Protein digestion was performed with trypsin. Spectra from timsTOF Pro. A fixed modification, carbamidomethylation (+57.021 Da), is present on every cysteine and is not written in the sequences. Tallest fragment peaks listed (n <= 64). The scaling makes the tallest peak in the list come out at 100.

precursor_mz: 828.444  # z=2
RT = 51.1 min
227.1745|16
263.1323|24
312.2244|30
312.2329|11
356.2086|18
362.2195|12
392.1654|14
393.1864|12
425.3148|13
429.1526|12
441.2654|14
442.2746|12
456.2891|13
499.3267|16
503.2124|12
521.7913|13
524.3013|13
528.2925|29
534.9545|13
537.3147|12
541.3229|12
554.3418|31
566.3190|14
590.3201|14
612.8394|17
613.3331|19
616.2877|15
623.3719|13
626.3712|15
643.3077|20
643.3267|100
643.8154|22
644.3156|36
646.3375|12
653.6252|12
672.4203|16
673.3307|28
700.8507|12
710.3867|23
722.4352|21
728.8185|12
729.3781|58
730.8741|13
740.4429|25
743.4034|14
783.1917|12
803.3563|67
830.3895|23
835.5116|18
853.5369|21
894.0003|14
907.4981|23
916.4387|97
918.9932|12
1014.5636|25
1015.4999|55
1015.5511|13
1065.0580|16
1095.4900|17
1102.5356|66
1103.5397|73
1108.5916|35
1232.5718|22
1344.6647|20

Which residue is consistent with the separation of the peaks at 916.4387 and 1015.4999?
The distance between the peaks is 99.0612, which fits the residue mass of valine (V), 99.0684.

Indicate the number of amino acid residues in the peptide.
Number of residues: 14.

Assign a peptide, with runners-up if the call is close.
VVIIESVLCPSHFR
Probability correct: 0.99

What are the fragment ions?
b3 312.2244, b4 425.3148, b5 554.3418, y10^2 616.2877, b6-18 623.3719, y5 643.3267, b7-18 722.4352, y12^2 729.3781, b7 740.4429, y6 803.3563, b8-18 835.5116, b8 853.5369, y7 916.4387, y8 1015.4999, y9 1102.5356, y9 isotope 1103.5397, y11 1344.6647

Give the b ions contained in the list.
b3, b4, b5, b7 and b8.

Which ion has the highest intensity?
You are looking at y5 at m/z 643.3267, which corresponds to the last 5 residues (PSHFR), charge 1+.

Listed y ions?
y5, y6, y7, y8, y9, y10, y11 and y12.

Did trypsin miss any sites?
None were missed.